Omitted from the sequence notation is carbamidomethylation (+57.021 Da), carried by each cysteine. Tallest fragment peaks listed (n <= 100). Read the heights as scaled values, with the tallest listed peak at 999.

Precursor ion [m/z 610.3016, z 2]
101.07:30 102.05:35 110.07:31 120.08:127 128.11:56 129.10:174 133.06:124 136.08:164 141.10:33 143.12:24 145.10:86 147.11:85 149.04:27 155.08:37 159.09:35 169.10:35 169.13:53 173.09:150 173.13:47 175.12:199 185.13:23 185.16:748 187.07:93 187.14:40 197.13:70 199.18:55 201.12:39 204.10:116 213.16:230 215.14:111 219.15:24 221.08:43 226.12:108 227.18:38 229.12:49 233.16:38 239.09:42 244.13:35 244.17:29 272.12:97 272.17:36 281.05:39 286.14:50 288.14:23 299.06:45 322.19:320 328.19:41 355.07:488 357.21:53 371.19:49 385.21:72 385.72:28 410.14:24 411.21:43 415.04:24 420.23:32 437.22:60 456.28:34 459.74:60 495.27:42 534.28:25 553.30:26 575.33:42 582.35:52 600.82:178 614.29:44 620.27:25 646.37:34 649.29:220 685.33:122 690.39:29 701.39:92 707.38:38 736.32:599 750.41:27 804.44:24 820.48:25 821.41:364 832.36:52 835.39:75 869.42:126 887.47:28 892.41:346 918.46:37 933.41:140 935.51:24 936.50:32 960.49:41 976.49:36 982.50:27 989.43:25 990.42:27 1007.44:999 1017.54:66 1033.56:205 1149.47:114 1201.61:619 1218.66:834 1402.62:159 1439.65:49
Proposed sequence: VIDGVSPDDFR, probability 99%
Mods: none
Theoretical neutral mass: 1218.5881 Da
Mass error: +0.5 ppm
Bonds covered: 8 of 10
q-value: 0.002
Labelled peaks:
- y1, 175.12
- y2, 322.19
- y3, 437.22
- y5, 649.29
- y6, 736.32
- y7, 835.39
- y8, 892.41
- y9, 1007.44
- b2, 213.16
- b3, 328.19
- b4, 385.21
- y9-18, 989.43
- y9-17, 990.42
- b6-18, 553.30
- a2, 185.16
- a4, 357.21
- GVS-18 internal, 226.12
- GVS internal, 244.13
- DGV internal, 272.12
- IDG internal, 286.14
- imm. F, 120.08

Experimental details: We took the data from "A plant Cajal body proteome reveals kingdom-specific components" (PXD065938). Taxon: Nicotiana benthamiana. Peptides were generated by digestion with trypsin. Peaks come from MaxQuant's processed lists, in which most multiply charged fragments are given as 1+.